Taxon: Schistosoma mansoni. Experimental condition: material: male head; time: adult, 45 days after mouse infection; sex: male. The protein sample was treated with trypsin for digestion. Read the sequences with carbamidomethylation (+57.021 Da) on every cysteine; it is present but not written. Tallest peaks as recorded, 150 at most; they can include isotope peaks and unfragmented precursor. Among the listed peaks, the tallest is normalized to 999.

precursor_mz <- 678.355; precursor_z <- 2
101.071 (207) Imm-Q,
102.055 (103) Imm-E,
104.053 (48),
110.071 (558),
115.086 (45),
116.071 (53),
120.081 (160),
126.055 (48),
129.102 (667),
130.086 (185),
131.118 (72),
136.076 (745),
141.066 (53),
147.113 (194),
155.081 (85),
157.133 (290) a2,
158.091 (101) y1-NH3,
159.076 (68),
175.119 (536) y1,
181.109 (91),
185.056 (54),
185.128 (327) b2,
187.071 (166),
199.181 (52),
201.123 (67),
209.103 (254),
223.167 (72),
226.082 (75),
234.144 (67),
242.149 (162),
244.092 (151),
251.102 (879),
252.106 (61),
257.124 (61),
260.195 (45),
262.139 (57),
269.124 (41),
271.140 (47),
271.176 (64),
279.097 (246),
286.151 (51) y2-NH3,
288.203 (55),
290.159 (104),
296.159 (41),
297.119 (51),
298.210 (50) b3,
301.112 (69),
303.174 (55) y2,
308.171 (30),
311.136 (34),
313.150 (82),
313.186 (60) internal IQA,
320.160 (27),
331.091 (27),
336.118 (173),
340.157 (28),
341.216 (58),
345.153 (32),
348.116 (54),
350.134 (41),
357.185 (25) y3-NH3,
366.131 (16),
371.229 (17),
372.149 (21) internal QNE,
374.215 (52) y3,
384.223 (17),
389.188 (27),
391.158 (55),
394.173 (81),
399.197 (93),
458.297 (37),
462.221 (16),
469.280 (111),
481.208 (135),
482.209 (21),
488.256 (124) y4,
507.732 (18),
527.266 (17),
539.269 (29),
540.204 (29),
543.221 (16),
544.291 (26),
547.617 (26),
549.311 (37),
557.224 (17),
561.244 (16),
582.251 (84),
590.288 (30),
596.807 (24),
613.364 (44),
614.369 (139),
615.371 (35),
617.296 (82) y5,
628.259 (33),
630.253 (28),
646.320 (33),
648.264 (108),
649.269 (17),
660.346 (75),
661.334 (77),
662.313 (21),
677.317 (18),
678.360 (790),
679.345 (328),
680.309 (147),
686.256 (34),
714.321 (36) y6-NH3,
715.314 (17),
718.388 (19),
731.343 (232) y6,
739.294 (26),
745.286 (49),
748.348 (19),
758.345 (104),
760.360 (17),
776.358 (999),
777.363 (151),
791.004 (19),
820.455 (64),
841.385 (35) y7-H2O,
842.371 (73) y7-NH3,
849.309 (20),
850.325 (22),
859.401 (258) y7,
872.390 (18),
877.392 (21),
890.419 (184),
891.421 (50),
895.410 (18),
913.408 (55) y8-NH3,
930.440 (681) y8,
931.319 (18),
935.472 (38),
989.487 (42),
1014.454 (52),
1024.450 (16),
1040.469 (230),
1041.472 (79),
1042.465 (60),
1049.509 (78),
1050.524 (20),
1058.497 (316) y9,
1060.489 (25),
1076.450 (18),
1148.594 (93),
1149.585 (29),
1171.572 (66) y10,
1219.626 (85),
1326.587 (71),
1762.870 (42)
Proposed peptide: ALIQAQNENAQR
Certainty: 99%
Other possibilities: nothing close
Molecular formula: C55H94N20O20 | Backbone bonds with an ion: 10 of 11 | Neutral mass: 1354.695 Da